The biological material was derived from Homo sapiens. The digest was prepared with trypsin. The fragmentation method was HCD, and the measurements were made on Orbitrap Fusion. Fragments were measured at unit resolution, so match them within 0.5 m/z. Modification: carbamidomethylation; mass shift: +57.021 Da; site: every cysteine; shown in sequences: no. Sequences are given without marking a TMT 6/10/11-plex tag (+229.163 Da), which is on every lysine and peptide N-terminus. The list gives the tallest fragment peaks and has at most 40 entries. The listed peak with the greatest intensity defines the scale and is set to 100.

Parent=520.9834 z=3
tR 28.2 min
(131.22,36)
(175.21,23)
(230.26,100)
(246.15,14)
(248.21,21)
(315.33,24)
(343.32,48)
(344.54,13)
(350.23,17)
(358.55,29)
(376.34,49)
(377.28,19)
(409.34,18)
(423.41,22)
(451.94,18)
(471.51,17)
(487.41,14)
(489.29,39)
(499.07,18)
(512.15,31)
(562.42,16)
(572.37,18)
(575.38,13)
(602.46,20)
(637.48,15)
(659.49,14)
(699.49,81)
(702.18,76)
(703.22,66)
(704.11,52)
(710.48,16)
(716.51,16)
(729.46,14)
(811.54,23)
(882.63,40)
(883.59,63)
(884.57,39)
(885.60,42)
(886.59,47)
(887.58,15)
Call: KEEGPWK (prob. 0.99)
Modifications: only the fixed ones | Elemental formula: C64[13C]12H120N13[15N]3O18 | Calculated mass: 1559.9280 Da | Mass error: +0.2 ppm | Bond coverage: 3 of 6 | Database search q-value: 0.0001 | Source protein: Translation initiation factor IF-2, mitochondrial (MTIF2, P46199) | Residues: 73-79 | Species: Homo sapiens | Neutral mass: 1559.928 Da
Assignments:
y1	376.34
y4^2 or b2^2	358.55
y5^2 or b3^2	423.41
b4^2	451.94
b2 or y4	716.51
y2	562.42
y3	659.49